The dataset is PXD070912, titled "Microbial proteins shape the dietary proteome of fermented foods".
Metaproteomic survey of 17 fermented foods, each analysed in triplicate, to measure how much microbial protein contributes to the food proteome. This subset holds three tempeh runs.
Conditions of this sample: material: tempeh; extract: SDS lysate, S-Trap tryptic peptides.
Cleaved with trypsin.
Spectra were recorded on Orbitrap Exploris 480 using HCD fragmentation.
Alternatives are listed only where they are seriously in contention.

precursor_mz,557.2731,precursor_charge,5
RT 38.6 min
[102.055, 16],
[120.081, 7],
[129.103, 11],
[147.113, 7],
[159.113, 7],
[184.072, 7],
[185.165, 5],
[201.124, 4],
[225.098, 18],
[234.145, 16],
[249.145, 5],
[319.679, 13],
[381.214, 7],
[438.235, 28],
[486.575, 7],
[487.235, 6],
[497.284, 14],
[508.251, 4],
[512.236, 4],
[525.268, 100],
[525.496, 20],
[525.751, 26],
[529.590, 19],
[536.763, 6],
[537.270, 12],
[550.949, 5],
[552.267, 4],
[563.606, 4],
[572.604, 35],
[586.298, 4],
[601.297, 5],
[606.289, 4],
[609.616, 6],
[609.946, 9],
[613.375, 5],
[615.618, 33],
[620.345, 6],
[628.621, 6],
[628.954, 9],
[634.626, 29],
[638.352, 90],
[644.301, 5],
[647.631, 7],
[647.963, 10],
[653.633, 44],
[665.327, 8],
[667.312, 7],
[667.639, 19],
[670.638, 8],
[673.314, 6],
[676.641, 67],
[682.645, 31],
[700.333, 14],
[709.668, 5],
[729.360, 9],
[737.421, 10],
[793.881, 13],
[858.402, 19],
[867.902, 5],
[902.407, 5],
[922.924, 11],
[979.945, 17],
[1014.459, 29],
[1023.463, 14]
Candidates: {"SHGGRKQGQHQQQEEEGGSVLSGFSK": "99%"}
Modified residues: none
Monoisotopic mass: 2781.3179 Da
Precursor error: +4.0 ppm
Share of listed intensity explained: 68%
Bonds covered: 17 of 25
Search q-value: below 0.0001
Precursor neutral mass: 2781.329 Da
Residues the ladder does not order: S1-H2, G3-H10
Matched peaks:
- 525.268: y5
- 638.352: y6
- 653.633: b18^3
- 572.604: b15^3
- 615.618: b16^3
- 682.645: b19^3
- 1014.459: b19-H2O^2
- 634.626: b17^3
- 438.235: y4
- 858.402: b15^2
- 529.590: b14^3
- 225.098: b2
- 979.945: b18^2
- 102.055: imm E
- 234.145: y2
- 1023.463: b19^2
- 319.679: y6^2
- 793.881: b14^2
- 537.270: b10^2
- 129.103: y1-H2O
- 922.924: b16^2
- 737.421: y7
- 729.360: b13^2
- 665.327: b12^2
- 120.081: imm F
- 486.575: b13^3
- 147.113: y1
- 381.214: y3
- 620.345: y6-H2O
- 601.297: b11^2
- 201.124: internal-LS